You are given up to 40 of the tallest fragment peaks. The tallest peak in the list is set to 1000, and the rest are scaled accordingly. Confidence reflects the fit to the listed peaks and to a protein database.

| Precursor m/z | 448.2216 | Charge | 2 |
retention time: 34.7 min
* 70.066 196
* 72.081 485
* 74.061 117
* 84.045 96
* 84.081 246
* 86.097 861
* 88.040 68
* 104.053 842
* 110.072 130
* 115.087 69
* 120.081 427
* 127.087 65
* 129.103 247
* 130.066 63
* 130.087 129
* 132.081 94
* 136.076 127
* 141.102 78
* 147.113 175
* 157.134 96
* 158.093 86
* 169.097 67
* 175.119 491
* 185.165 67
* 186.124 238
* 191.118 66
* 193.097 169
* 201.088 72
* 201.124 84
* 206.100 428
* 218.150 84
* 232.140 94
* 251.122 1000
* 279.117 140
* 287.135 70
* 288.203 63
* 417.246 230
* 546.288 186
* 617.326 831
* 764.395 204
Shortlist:
- MFAEIER (99%)
Mods: none
Formula: C39H62N10O12S
Calculated monoisotopic mass: 894.4269 Da
Share of listed intensity explained: 60%
Residues the ladder does not order: I5-E6
Identified fragments:
y1	175.119
y3	417.246
y4	546.288
y5	617.326
y6	764.395
b2	279.117
y1-NH3	158.093
y2-NH3	287.135
a2	251.122
internal-AE	201.088
immonium E-H2O	84.045
immonium L/I	86.097
immonium M	104.053
immonium F	120.081

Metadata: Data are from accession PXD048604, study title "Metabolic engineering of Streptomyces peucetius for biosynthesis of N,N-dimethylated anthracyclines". The sample derives from Streptomyces peucetius subsp. caesius. Proteins were digested with trypsin. For these measurements the instrument was Q Exactive HF and fragmentation was done by HCD.